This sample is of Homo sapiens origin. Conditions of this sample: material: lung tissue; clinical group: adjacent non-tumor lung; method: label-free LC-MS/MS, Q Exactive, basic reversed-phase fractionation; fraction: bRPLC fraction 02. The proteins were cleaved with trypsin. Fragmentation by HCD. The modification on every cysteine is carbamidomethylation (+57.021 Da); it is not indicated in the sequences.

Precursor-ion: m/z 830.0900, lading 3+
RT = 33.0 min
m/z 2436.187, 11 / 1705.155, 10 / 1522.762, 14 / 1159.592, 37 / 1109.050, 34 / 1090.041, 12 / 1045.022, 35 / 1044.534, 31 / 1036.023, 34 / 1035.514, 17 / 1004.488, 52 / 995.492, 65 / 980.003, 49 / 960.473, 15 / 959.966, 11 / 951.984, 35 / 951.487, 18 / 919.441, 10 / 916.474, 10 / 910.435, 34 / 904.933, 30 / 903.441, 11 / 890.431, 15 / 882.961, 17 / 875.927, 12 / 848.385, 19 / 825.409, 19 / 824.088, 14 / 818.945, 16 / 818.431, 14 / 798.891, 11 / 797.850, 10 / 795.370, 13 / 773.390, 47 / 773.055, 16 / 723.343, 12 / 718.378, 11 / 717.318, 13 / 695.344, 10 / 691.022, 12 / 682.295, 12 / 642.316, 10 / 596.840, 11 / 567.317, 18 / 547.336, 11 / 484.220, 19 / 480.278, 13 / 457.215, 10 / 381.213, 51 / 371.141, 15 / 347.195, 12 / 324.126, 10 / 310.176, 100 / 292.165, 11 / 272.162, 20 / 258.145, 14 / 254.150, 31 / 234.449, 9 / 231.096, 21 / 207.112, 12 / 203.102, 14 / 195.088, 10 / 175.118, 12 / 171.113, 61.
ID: AVTEQGHELSNEERNLLSVAYK as its M+1 isotope (0.60) / AVTEQ[Deamidated]GHELSNEERNLLSVAYK (0.30)
Either deamidation, or the instrument picked a heavier isotope.
Species: Homo sapiens
Identified fragments for the leading candidate: 171.113: b2, 195.088: int. GH, 203.102: int. TE-CO, 231.096: int. TE, 254.150: b3-H2O, 258.145: int. SVA, 272.162: b3, 292.165: y2-H2O, 310.176: y2, 381.213: y3, 480.278: y4, 567.317: y5, 596.840: y10²⁺, 695.344: a7, 718.378: y12²⁺, 723.343: b7, 773.055: y20³⁺, 773.390: y20³⁺ M+1, 818.431: y14²⁺, 824.088: prec-NH3³⁺, 882.961: y15²⁺, 951.487: y16²⁺, 951.984: b17-H2O²⁺, 980.003: y17²⁺, 995.492: b18-H2O²⁺, 1004.488: b18²⁺, 1035.514: y18-NH3²⁺, 1036.023: y18-NH3²⁺ M+1, 1045.022: b19-H2O²⁺, 1522.762: y13